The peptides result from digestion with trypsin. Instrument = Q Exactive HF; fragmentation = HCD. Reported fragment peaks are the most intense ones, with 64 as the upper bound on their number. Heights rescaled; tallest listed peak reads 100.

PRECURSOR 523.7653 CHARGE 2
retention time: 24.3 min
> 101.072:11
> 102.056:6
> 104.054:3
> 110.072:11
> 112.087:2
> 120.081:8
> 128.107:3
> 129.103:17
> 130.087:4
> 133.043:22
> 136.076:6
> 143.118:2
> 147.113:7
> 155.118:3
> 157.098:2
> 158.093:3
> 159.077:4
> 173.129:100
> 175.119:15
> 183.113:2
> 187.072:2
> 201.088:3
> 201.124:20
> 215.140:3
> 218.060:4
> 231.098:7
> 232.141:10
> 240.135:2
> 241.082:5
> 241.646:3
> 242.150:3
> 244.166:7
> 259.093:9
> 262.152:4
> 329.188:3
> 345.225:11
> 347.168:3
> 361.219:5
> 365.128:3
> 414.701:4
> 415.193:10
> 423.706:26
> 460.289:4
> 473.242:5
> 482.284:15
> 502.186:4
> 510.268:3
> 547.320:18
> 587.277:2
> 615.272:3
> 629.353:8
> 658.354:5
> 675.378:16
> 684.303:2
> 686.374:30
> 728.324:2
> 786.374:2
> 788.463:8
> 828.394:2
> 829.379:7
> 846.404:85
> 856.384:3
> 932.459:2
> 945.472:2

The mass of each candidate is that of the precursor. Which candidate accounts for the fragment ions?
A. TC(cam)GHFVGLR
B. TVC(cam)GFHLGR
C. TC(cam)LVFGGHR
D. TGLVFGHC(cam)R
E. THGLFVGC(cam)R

B

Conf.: near certain
Assignments: 110.072 [immonium H] | 112.087 [immonium R-NH3] | 120.081 [immonium F] | 133.043 [immonium C(cam)] | 158.093 [y1-NH3] | 173.129 [a2] | 175.119 [y1] | 183.113 [b2-H2O] | 201.124 [b2] | 218.060 [internal-C(cam)G] | 232.141 [y2] | 241.646 [y4^2] | 345.225 [y3] | 365.128 [internal-C(cam)GF] | 415.193 [y7-NH3^2] | 423.706 [y7^2] | 473.242 [y8^2] | 482.284 [y4] | 502.186 [internal-C(cam)GFH] | 629.353 [y5] | 686.374 [y6] | 829.379 [y7-NH3] | 846.404 [y7] | 945.472 [y8]